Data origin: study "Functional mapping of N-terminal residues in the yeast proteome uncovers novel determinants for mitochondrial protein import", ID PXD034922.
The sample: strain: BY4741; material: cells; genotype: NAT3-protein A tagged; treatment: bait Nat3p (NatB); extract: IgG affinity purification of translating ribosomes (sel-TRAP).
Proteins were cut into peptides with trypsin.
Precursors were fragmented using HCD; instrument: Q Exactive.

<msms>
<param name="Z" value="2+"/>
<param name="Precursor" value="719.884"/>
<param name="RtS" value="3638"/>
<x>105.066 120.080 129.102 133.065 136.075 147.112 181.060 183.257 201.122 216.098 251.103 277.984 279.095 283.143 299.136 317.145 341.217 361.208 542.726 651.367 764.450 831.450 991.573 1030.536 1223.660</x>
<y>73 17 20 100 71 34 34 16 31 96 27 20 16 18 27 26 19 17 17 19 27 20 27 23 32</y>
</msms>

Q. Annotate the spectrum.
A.
* 147.112 = y1 +K
* 651.367 = y5
* 764.450 = y6 +I
* 991.573 = y8 +NL
* 1223.660 = y10 +TM
* 216.098 = b2 +SQ
* 317.145 = b3 +T
* 129.102 = y1-H2O
* 299.136 = b3-H2O
* 341.217 = internal NLI
* 136.075 = imm. Y

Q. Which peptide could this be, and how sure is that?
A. SQTMNLIVEIYK
Estimated confidence: firm

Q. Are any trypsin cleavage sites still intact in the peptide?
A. Zero missed sites.

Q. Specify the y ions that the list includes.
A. y1, y5, y6, y8 and y10.

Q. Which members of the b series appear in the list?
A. b2 and b3.

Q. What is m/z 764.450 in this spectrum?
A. Peak m/z 764.450 -> y6: the last 6 residues (IVEIYK), charge 1+.